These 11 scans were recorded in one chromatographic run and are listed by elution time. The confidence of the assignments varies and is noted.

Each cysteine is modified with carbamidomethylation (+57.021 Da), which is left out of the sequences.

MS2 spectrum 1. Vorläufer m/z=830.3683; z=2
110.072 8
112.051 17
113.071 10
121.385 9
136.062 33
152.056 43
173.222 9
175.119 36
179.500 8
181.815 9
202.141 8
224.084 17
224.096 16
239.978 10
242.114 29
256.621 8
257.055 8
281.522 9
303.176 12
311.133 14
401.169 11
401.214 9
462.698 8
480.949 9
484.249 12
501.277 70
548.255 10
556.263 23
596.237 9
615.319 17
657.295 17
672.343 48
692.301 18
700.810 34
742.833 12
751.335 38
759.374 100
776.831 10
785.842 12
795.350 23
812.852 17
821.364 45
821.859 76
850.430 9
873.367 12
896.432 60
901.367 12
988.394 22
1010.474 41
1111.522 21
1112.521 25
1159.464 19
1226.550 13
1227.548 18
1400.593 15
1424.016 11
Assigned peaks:
175.119	y1 +R
303.176	y2 +Q
501.277	y4 +PT
615.319	y5 +N
672.343	y6 +G
759.374	y7 +S
896.432	y8 +H
1010.474	y9 +N
1111.522	y10 +T
556.263	y10++
1226.550	y11 +D
657.295	y12++ +S
700.810	y13++ +S
751.335	y14++ +T
901.367	b9
988.394	b10 +S
1159.464	b12 +GN
484.249	y4-NH3
692.301	y13-NH3++
785.842	y15-H2O++
242.114	b3-H2O
873.367	a9
821.364	precursor-H2O++
821.859	precursor-NH3++
110.072	immonium H
1112.521	y10 isotope
1227.548	y11 isotope
Likeliest peptide: ASTSSDTNHSGNPTQR
Confidence in the match: 99%
Alternatives: n/a

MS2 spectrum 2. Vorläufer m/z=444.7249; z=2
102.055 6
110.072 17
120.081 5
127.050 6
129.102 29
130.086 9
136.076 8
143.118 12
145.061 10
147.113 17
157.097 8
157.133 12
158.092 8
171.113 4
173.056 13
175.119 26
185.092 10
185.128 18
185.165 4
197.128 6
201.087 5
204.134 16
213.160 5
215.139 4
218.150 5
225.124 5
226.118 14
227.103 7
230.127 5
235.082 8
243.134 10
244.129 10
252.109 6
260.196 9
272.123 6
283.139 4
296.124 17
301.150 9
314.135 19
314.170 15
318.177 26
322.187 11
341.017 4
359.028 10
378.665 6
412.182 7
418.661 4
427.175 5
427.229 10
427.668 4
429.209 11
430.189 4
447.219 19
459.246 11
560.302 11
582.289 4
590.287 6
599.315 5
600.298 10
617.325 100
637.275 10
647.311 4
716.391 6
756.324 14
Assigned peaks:
147.113	y1 +K
204.134	y2 +G
318.177	y3 +N
447.219	y4 +E
560.302	y5 +L
617.325	y6 +G
716.391	y7 +V
173.056	b2 +DG
272.123	b3 +V
129.102	y1-H2O
130.086	y1-NH3
301.150	y3-NH3
429.209	y4-H2O
430.189	y4-NH3
599.315	y6-H2O
600.298	y6-NH3
145.061	a2
244.129	a3
102.055	immonium E
Likeliest peptide: DGVGLENGK
Confidence in the match: 99%
Alternatives: n/a

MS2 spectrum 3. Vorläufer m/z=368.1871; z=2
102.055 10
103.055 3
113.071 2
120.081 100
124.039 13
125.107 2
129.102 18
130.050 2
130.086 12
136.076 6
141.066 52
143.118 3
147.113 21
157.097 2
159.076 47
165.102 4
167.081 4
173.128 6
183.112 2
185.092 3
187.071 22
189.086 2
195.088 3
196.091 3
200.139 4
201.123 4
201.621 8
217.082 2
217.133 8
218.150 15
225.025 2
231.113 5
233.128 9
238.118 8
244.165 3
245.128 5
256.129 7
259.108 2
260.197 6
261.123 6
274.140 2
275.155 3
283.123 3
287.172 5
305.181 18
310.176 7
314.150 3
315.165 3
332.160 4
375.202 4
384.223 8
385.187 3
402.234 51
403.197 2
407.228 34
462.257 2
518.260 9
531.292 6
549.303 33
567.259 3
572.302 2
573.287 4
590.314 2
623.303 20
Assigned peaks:
147.113	y1 +K
218.150	y2 +A
305.181	y3 +S
402.234	y4 +P
201.621	y4++
549.303	y5 +F
275.155	y5++
187.071	b2 +GE
129.102	y1-H2O
130.086	y1-NH3
200.139	y2-H2O
201.123	y2-NH3
287.172	y3-H2O
384.223	y4-H2O
531.292	y5-H2O
159.076	a2
157.097	internal-PS-CO
167.081	internal-PS-H2O
185.092	internal-PS
217.133	internal-FP-CO
238.118	internal-PSA-H2O
245.128	internal-FP
256.129	internal-PSA
314.150	internal-FPS-H2O
332.160	internal-FPS
403.197	internal-FPSA
102.055	immonium E
120.081	immonium F
Likeliest peptide: GEFPSAK
Confidence in the match: 98%
Alternatives: n/a

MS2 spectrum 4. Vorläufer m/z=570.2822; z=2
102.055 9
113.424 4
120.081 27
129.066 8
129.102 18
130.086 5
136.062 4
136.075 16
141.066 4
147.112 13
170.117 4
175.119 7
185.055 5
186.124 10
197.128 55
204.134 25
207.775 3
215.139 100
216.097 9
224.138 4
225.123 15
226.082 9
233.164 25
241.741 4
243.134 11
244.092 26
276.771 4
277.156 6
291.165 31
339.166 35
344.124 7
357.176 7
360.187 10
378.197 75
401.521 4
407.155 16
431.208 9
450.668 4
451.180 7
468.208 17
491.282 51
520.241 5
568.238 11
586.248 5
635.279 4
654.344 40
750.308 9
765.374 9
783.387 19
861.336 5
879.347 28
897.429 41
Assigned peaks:
147.112	y1 +K
204.134	y2 +G
291.165	y3 +S
378.197	y4 +S
491.282	y5 +L
654.344	y6 +Y
783.387	y7 +E
897.429	y8 +N
243.134	b2 +EL
357.176	b3 +N
129.102	y1-H2O
130.086	y1-NH3
186.124	y2-H2O
360.187	y4-H2O
765.374	y7-H2O
225.123	b2-H2O
339.166	b3-H2O
468.208	b4-H2O
102.055	a1
215.139	a2
216.097	internal-NE-CO
226.082	internal-NE-H2O
244.092	internal-NE
277.156	internal-YL
407.155	internal-NEY
520.241	internal-LNEY
136.075	immonium Y
Likeliest peptide: ELNEYLSSGK
Confidence in the match: 99%
Alternatives: n/a

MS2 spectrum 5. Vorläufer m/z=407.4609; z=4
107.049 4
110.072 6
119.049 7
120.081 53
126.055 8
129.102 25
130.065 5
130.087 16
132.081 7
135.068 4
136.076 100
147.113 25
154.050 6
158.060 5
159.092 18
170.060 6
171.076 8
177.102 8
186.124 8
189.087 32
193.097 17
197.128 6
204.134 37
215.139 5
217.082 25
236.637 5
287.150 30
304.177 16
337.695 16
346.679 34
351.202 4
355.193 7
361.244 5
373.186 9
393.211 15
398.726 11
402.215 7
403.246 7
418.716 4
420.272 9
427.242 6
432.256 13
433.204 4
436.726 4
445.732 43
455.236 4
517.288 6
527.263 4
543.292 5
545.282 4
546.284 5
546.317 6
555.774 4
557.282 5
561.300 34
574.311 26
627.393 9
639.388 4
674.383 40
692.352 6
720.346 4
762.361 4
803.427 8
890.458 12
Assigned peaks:
147.113	y1 +K
432.256	y3 +RE
561.300	y4 +E
674.383	y5 +I
337.695	y5++
803.427	y6 +E
402.215	y6++
890.458	y7 +S
445.732	y7++
527.263	y8++ +Y
555.774	y9++ +G
304.177	b2 +FR
403.246	b3 +V
517.288	b4 +N
574.311	b5 +G
129.102	y1-H2O
130.087	y1-NH3
543.292	y4-H2O
393.211	y6-H2O++
436.726	y7-H2O++
287.150	b2-NH3
557.282	b5-NH3
720.346	b6-NH3
546.317	a5
189.087	internal-SE-CO
217.082	internal-SE
427.242	internal-RVNG
120.081	immonium F
136.076	immonium Y
Likeliest peptide: FRVNGYSEIEREK
Confidence in the match: 99%
Alternatives: n/a

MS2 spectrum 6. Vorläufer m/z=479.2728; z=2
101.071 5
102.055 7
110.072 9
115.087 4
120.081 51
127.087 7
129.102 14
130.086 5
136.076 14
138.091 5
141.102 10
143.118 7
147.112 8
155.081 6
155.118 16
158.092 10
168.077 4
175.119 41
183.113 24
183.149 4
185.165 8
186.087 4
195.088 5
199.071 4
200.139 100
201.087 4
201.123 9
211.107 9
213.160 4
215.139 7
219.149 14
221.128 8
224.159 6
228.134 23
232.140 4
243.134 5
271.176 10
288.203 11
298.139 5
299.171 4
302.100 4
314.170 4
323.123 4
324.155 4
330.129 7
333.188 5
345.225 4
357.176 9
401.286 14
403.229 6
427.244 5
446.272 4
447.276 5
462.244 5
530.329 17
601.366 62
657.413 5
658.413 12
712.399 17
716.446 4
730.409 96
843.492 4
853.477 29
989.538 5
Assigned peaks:
175.119	y1 +R
288.203	y2 +L
401.286	y3 +I
530.329	y4 +E
601.366	y5 +A
730.409	y6 +E
843.492	y7 +L
228.134	b2 +NL
357.176	b3 +E
158.092	y1-NH3
271.176	y2-NH3
712.399	y6-H2O
211.107	b2-NH3
200.139	a2
201.087	internal-EA
215.139	internal-LE-CO
243.134	internal-LE
314.170	internal-LEA
330.129	internal-EAE
102.055	immonium E
Likeliest peptide: NLEAEILR
Confidence in the match: 99%
Alternatives: n/a

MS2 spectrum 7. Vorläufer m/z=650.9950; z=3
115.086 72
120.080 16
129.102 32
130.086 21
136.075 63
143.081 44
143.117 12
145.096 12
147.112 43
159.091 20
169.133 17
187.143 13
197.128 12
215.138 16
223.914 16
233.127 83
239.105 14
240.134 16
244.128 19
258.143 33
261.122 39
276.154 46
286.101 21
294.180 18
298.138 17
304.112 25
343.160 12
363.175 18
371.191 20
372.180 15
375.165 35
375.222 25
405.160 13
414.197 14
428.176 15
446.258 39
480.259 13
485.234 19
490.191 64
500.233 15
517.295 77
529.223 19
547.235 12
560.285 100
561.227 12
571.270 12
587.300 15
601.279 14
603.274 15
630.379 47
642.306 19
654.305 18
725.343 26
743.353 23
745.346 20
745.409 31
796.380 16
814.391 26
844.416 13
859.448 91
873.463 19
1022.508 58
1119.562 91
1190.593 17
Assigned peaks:
147.112	y1 +K
276.154	y2 +E
375.222	y3 +V
446.258	y4 +A
517.295	y5 +A
630.379	y6 +I
745.409	y7 +D
859.448	y8 +N
1022.508	y9 +Y
1119.562	y10 +P
560.285	y10++
1190.593	y11 +A
143.081	b2 +AA
244.128	b3 +T
547.235	b6 +SDT
129.102	y1-H2O
130.086	y1-NH3
258.143	y2-H2O
428.176	b5-H2O
529.223	b6-H2O
642.306	b7-H2O
743.353	b8-H2O
814.391	b9-H2O
115.086	a2
187.143	internal-TL-CO
197.128	internal-TL-H2O
215.138	internal-TL
233.127	internal-PY-CO
261.122	internal-PY
286.101	internal-TSD-H2O
304.112	internal-TSD
343.160	internal-NDI
371.191	internal-DIAA
375.165	internal-PYN
405.160	internal-TSDT
414.197	internal-NDIA
490.191	internal-PYND
603.274	internal-PYNDI
136.075	immonium Y
Likeliest peptide: AATSDTLTAPYNDIAAVEK
Confidence in the match: 99%
Alternatives: n/a

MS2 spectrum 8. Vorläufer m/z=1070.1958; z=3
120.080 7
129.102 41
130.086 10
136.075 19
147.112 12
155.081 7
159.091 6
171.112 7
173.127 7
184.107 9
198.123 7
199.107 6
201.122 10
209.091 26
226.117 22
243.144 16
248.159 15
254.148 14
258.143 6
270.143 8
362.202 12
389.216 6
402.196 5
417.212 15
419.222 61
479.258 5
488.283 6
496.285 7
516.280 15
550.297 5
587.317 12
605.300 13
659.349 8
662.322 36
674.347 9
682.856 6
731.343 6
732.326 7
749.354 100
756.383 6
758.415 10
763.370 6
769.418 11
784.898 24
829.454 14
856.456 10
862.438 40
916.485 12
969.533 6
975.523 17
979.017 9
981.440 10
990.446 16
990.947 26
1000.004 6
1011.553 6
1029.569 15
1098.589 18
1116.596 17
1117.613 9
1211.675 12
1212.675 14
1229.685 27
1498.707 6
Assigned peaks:
147.112	y1 +K
248.159	y2 +T
270.143	y5++ +AGY
1011.553	y9
1211.675	y11 +SI
201.122	b2 +LS
129.102	y1-H2O
130.086	y1-NH3
674.347	b7-H2O
173.127	a2
120.080	immonium F
136.075	immonium Y
159.091	immonium W
1212.675	y11 isotope
Likeliest peptide: LSISSGFMICLEYWYM(ox)SILVLM(ox)AGYTK
Confidence in the match: 55%
Alternatives: n/a

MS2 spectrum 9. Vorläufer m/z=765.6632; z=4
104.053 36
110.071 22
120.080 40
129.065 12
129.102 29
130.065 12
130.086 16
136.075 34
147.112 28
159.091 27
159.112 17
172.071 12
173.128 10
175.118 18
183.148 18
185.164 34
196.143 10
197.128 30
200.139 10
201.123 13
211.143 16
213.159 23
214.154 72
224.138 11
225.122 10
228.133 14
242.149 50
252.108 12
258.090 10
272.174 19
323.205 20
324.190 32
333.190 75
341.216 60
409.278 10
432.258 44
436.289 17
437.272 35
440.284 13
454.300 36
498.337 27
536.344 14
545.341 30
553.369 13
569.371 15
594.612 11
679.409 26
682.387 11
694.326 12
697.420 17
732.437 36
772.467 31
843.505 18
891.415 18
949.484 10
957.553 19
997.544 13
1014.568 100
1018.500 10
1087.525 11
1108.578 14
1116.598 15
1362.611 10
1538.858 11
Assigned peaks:
147.112	y1 +K
333.190	y2 +W
432.258	y3 +V
545.341	y4 +L
772.467	y6 +NI
843.505	y7 +A
957.553	y8 +N
1014.568	y9 +G
1538.858	y14
1116.598	y21++
242.149	b2 +QI
341.216	b3 +V
454.300	b4 +L
553.369	b5 +V
697.420	b7 +GS
129.102	y1-H2O
130.086	y1-NH3
997.544	y9-NH3
224.138	b2-H2O
225.122	b2-NH3
323.205	b3-H2O
324.190	b3-NH3
436.289	b4-H2O
437.272	b4-NH3
536.344	b5-NH3
679.409	b7-H2O
214.154	a2
172.071	internal-GN
173.128	internal-SI-CO
183.148	internal-PL-CO
185.164	internal-IV-CO
200.139	internal-NI-CO
201.123	internal-SI
211.143	internal-PL
213.159	internal-IV
228.133	internal-NI
252.108	internal-NH
440.284	internal-NILV
104.053	immonium M
110.071	immonium H
159.091	immonium W
Likeliest peptide: QIVLVGSMGGTNINHPLNSIGNANILVWK
Confidence in the match: 99%
Alternatives: n/a

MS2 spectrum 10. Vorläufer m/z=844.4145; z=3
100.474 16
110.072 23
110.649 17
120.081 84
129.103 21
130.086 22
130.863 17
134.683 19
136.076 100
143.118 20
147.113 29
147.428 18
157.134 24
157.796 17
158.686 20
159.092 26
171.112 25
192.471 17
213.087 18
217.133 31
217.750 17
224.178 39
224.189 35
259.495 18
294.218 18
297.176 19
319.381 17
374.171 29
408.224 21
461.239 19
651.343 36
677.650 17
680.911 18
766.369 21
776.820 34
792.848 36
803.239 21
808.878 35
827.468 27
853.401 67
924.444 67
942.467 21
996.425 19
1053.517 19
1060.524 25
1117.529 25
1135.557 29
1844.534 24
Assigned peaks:
147.113	y1 +K
408.224	y3 +NF
651.343	y6 +GSV
766.369	y7 +D
853.401	y8 +S
924.444	y9 +A
1135.557	b10
129.103	y1-H2O
130.086	y1-NH3
461.239	b4-H2O
1060.524	b9-H2O
1117.529	b10-H2O
143.118	internal-VA-CO
171.112	internal-VA
374.171	internal-PFE
120.081	immonium F
136.076	immonium Y
Likeliest peptide: LTYTLDEIEGPFEVASDGSVNFK
Confidence in the match: 90%
Alternatives: n/a

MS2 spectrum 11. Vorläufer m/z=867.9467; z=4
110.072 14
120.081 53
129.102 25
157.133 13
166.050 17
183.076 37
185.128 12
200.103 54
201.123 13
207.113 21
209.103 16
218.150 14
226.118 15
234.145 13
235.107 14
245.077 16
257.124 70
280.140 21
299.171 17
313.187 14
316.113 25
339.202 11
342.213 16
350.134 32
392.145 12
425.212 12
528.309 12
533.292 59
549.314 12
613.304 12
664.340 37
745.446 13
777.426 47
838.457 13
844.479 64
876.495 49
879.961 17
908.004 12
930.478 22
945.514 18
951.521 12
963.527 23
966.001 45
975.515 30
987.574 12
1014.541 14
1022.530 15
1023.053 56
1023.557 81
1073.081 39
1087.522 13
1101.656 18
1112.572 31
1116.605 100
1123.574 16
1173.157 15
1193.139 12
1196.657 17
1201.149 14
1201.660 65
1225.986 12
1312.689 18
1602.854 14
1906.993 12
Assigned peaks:
234.145	y2 +SK
533.292	y5 +PTT
844.479	y8 +PLT
975.515	y9 +M
1112.572	y10 +H
1312.689	y12 +SL
879.961	y16++
930.478	y17++ +T
966.001	y18++ +A
1022.530	y19++ +L
209.103	b2 +AH
280.140	b3 +A
549.314	b6 +IGV
664.340	b7 +D
777.426	b8 +L
876.495	b9 +V
963.527	b10 +S
613.304	b12++ +FD
129.102	y1-H2O
945.514	b10-H2O
316.113	internal-DEA
350.134	internal-SFD
392.145	internal-FDE
110.072	immonium H
120.081	immonium F
Likeliest peptide: AHAIGVDLVSFDEALATADFISLHMPLTPTTSK
Confidence in the match: 99%
Alternatives: n/a

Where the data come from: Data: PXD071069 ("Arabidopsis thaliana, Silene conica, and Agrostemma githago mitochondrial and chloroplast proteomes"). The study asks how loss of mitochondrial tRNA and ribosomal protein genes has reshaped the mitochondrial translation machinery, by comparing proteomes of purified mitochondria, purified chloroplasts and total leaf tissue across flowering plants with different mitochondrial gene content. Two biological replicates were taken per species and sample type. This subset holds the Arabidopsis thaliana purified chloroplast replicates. Experimental condition: organism: Arabidopsis thaliana; strain: Col-0; material: purified chloroplasts from rosette leaves; time: about 9 weeks after sowing; medium: potting mix, short day (10 h light); extract: PreOmics iST lysis, S-trap tryptic digest. Proteins were proteolysed with trypsin. Setup: Q Exactive HF, HCD.